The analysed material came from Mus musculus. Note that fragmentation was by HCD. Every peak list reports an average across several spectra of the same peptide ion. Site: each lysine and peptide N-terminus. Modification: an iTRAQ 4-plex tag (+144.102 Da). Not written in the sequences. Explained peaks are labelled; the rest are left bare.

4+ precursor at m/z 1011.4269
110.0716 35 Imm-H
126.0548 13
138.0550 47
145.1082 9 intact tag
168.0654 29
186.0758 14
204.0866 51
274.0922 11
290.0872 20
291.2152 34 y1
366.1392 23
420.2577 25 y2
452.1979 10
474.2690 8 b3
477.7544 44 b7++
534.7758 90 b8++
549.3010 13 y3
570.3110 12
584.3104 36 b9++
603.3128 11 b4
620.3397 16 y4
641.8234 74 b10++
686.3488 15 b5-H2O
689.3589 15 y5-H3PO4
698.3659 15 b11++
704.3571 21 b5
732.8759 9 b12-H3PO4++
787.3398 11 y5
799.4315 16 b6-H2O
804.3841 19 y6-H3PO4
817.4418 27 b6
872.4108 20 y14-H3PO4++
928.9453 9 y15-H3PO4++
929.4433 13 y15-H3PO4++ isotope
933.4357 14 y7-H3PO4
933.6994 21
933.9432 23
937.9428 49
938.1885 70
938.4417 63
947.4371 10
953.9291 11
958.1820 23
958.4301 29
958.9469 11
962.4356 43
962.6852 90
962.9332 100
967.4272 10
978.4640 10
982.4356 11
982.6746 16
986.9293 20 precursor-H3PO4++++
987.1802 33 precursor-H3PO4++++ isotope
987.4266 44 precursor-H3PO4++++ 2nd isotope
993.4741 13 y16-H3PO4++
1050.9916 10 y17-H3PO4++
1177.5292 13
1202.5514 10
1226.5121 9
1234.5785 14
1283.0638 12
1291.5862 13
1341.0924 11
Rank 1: SLEETLHNVDLS(+79.97)S(+79.97)DDELPRDEEALEDS(+79.97)AEEK
Estimated probability: 0.99
Other contenders: none
Modified residues: phosphorylation on S12, phosphorylation on S13 and phosphorylation on S27; Molecular formula: C152[13C]6H255N40[15N]2O75P3; Calculated mass: 4041.6786 Da; Intensity explained: 44%; Cleavages seen: 14 of 30; Species: Mus musculus; Stretches of unproven order: S1-E3, S12-D26